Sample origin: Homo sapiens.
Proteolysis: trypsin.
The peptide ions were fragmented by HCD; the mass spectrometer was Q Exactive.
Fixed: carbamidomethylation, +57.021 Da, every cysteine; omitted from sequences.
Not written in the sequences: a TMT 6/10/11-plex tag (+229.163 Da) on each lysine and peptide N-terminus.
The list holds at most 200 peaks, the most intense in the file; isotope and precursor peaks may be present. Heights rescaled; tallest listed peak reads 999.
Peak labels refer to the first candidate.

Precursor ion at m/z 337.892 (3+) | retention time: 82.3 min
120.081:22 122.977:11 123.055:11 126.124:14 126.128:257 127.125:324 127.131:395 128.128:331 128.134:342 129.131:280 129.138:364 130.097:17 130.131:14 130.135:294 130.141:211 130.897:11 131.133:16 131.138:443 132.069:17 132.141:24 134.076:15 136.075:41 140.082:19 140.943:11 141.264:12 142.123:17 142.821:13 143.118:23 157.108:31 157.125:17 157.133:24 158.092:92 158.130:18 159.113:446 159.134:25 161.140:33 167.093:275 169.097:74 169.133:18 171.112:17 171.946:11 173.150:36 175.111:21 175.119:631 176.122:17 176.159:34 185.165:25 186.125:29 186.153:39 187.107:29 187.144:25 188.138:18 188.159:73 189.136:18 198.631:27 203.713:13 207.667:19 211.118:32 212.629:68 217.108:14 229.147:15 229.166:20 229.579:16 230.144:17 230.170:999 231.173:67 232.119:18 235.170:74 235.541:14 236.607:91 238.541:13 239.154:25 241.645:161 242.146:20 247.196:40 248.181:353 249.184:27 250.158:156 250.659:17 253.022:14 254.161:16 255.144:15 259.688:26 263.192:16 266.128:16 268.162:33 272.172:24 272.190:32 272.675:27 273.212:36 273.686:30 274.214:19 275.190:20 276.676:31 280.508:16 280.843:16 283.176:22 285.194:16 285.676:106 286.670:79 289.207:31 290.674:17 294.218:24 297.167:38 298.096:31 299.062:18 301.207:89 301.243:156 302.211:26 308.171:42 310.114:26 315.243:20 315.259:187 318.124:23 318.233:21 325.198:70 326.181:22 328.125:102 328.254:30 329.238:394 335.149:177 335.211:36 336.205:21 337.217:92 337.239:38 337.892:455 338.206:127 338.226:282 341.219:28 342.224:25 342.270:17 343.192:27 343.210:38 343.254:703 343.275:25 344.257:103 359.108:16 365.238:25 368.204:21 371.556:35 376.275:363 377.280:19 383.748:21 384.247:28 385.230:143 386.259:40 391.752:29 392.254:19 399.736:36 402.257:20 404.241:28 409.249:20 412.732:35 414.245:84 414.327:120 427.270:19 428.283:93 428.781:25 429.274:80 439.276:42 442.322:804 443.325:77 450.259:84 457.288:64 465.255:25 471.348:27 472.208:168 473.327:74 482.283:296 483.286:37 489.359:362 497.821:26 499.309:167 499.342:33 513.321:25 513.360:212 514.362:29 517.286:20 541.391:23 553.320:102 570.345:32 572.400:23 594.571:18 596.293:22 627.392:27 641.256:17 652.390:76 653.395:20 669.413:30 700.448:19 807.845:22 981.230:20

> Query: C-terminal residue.
That is arginine (R).

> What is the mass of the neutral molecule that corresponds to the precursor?
Subtract 1.00728 from the m/z and multiply the result by 3: 1010.654 Da.

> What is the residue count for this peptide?
It contains 7 residues.

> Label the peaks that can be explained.
tag ion 230.17 | b2 442.32 | b1 343.25 | y1 175.12 | precursor+++ 337.89 | reporter ion 131.14 | reporter ion 127.13 | reporter ion 129.14 | reporter ion 128.13 | reporter ion 128.13 | reporter ion 127.13 | y4-NH3 482.28 | reporter ion 130.14 | precursor+++ iso1 338.23 | reporter ion 129.13 | reporter ion 126.13 | b3 513.36 | reporter ion 130.14 | a1 315.26 | y4 499.31 | y4-NH3++ 241.65 | y4++ 250.16 | y3-NH3 385.23 | a2 414.33 | y5++ 285.68 | b1 iso1 344.26 | y5-NH3 553.32 | y1-NH3 158.09 | b2 iso1 443.33 | y6-NH3 652.39 | PAR internal 325.20 | tag ion iso1 231.17 | y4-NH3 iso1 483.29 | y6++ 335.21 | y5 570.35 | y1-H2O 157.11 | y6 669.41 | b3 iso1 514.36 | y3-H2O 384.25 | reporter ion iso1 132.14 | y3 402.26 | y6-NH3 iso1 653.40 | y4-NH3++ iso1 242.15 | y1 iso1 176.12 | y4++ iso1 250.66 | reporter ion 131.13 | reporter ion 126.12 | reporter ion 130.13

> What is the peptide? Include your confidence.
#1 LVAPARR - strong